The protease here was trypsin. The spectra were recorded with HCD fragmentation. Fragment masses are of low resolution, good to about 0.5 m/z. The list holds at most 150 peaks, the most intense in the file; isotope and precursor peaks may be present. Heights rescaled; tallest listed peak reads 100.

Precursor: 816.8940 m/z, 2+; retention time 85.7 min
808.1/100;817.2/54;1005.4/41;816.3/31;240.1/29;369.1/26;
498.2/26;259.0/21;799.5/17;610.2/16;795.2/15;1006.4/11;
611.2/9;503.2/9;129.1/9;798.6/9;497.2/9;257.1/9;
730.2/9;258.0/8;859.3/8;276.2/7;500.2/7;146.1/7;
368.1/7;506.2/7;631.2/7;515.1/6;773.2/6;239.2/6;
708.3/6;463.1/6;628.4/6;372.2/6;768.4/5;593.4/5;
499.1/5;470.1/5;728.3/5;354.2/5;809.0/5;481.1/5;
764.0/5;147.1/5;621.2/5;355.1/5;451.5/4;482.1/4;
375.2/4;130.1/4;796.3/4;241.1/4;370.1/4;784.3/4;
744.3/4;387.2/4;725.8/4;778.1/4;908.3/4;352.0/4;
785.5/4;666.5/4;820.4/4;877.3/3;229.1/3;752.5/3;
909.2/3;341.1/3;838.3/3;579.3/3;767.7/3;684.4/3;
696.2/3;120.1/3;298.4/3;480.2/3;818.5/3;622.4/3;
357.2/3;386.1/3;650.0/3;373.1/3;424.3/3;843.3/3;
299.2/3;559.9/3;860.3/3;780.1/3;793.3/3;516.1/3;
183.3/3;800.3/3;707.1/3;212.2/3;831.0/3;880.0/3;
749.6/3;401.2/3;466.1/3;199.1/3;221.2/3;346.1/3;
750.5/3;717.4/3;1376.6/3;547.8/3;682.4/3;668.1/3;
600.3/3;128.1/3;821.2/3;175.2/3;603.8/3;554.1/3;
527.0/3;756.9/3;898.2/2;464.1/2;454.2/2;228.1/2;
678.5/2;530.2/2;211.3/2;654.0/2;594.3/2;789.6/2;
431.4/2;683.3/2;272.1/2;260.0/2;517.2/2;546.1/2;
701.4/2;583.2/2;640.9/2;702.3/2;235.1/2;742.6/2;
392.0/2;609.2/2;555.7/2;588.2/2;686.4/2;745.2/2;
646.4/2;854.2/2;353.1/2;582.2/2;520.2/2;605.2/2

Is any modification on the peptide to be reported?
No, there is none to report.

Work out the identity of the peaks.
129.1 -> y(1)-H2O; 229.1 -> a(2); 240.1 -> b(2)-NH3; 257.1 -> b(2); 259.0 -> y(2)-NH3; 276.2 -> y(2); 368.1 -> b(3)-H2O; 369.1 -> b(3)-NH3; 370.1 -> b(3)-NH3+i; 375.2 -> y(3); 386.1 -> b(3); 497.2 -> b(4)-H2O; 498.2 -> b(4)-NH3; 499.1 -> b(4)-NH3+i; 503.2 -> y(9)^2; 506.2 -> y(4); 515.1 -> b(4); 516.1 -> b(4)+i; 600.3 -> a(5); 610.2 -> b(5)-H2O; 621.2 -> y(5); 628.4 -> b(5); 795.2 -> y(7); 796.3 -> y(7)+i; 808.1 -> p-H2O^2; 820.4 -> b(7)-H2O; 1005.4 -> y(9); 1006.4 -> y(9)+i; 1376.6 -> y(12)

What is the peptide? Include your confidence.
1. QQEELPLSSDMVEK (confident, 99%)

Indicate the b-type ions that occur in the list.
b2, b3, b4 and b5.